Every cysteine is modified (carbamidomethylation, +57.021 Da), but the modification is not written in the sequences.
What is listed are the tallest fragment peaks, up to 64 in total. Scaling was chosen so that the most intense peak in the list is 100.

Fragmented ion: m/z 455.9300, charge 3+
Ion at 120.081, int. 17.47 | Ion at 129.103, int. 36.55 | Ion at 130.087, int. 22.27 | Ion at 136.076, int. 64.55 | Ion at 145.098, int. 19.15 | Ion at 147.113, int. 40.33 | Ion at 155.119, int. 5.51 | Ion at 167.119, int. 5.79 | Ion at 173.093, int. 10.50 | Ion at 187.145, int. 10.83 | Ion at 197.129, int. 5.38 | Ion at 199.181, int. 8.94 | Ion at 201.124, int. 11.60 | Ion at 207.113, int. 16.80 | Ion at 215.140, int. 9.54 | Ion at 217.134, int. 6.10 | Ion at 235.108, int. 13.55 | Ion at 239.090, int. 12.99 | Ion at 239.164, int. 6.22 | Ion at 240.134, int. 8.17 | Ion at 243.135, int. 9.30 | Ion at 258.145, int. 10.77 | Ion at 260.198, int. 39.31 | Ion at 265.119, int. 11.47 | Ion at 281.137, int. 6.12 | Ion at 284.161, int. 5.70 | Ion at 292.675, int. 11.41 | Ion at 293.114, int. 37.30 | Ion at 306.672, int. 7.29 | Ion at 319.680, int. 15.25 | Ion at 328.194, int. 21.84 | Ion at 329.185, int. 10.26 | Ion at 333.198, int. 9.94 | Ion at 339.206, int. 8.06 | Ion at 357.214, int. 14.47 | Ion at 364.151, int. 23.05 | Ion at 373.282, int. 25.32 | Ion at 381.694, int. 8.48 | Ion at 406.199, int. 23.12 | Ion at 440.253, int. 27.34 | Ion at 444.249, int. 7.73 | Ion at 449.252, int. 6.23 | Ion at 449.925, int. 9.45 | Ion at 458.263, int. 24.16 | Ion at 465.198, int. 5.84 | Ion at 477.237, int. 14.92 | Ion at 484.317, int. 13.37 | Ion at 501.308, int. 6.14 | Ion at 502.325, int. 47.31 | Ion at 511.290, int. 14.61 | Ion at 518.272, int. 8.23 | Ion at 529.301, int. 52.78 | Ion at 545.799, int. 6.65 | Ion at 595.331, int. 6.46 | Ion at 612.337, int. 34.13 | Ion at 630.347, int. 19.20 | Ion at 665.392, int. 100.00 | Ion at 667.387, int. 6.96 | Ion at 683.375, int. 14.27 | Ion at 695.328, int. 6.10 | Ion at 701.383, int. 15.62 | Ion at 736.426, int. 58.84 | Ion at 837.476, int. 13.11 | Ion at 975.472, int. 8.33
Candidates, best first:
- KEVTATAYEIIK 90%
Formula: C62H104N14O20
Theoretical neutral mass: 1364.7551 Da
Source protein: L-lactate dehydrogenase A-like 6B (LDHAL6B, Q9BYZ2)
Residues: 281-292
Residues the ladder does not order: K1-E2
Peaks accounted for:
  147.11 y1
  260.20 y2
  373.28 y3
  187.15 y3(2+)
  502.33 y4
  665.39 y5
  333.20 y5(2+)
  736.43 y6
  837.48 y7
  258.15 b2
  357.21 b3
  458.26 b4
  529.30 b5
  630.35 b6
  701.38 b7
  129.10 y1-18
  130.09 y1-17
  484.32 y4-18
  240.13 b2-18
  339.21 b3-18
  440.25 b4-18
  511.29 b5-18
  612.34 b6-18
  306.67 b6-18(2+)
  683.38 b7-18
  975.47 b9-18
  501.31 a5
  449.93 precursor-18(3+)
  145.10 int TA-28
  173.09 int TA
  201.12 int VT
  207.11 int AY-28
  215.14 int EI-28
  235.11 int AY
  243.14 int EI
  265.12 int YE-28
  293.11 int YE
  364.15 int AYE
  406.20 int YEI
  465.20 int TAYE
  477.24 int AYEI
  136.08 imm. Y

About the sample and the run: Derived from Homo sapiens. MS/MS fragmentation: HCD.